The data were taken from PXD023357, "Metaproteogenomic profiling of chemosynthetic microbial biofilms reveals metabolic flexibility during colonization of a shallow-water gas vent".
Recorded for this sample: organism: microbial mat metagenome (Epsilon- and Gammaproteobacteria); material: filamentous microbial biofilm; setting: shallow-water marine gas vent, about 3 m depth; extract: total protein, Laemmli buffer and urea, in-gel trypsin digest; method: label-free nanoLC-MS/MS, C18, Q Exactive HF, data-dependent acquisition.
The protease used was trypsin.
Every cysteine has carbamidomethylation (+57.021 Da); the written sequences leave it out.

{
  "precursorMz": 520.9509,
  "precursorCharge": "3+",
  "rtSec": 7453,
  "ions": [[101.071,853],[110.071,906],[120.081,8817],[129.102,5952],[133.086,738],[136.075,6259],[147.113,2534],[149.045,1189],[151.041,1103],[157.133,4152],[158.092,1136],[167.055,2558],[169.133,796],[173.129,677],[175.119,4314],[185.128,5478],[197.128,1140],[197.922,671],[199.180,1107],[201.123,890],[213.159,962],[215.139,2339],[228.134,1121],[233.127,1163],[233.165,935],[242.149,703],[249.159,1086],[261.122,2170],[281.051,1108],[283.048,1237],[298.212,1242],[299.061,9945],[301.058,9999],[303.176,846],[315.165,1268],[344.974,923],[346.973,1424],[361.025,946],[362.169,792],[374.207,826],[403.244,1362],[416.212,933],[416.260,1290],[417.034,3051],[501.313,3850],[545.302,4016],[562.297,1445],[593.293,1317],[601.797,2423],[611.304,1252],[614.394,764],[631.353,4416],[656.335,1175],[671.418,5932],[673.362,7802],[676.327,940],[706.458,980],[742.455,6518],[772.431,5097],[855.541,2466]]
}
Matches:
1. NSITPYIVQEIQR (prob. 0.99)
Modified residues: none
Monoisotopic mass: 1559.8308 Da
Bonds covered: 9 of 12
Order not fixed by the main ion series: N1-I3, P5-Y6
What each peak is:
m/z 101.071: immonium Q
m/z 136.075: immonium Y
m/z 158.092: y(1)-NH3
m/z 175.119: y(1)
m/z 303.176: y(2)
m/z 315.165: b(3)
m/z 362.169: internal TPY
m/z 374.207: internal PYI
m/z 416.212: b(4)
m/z 416.260: y(3)
m/z 545.302: y(4)
m/z 656.335: y(5)-NH3
m/z 673.362: y(5)
m/z 676.327: b(6)
m/z 772.431: y(6)